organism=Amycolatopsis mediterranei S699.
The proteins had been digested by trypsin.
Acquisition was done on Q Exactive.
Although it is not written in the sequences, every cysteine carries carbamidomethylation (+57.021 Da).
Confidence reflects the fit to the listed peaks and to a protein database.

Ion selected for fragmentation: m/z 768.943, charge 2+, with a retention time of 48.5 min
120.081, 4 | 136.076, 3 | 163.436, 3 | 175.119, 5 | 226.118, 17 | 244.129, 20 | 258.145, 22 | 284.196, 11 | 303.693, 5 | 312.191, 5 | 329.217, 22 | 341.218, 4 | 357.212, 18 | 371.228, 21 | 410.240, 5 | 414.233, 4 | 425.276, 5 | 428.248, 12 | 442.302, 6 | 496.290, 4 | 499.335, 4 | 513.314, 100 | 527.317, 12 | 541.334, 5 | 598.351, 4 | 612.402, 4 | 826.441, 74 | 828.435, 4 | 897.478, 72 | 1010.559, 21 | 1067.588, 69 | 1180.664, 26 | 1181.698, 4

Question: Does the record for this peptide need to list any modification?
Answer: Negative.

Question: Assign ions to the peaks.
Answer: y1 = 175.119 | b3-H2O = 226.118 | b3 = 244.129 | int. SGL = 258.145 | int. GLL = 284.196 | a4 = 329.217 | int. GLLG = 341.218 | b4 = 357.212 | int. SGLL = 371.228 | y5-NH3 = 496.290 | y5 = 513.314 | b6 = 527.317 | y8 = 826.441 | y9 = 897.478 | y10 = 1010.559 | y11 = 1067.588 | y12 = 1180.664

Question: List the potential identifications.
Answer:
1. VSGLLGIAPTDPAGLR (almost certain, 99%)

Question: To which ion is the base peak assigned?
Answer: m/z: 513.314 | Ion: y5 | Description: the last 5 residues (PAGLR), charge 1+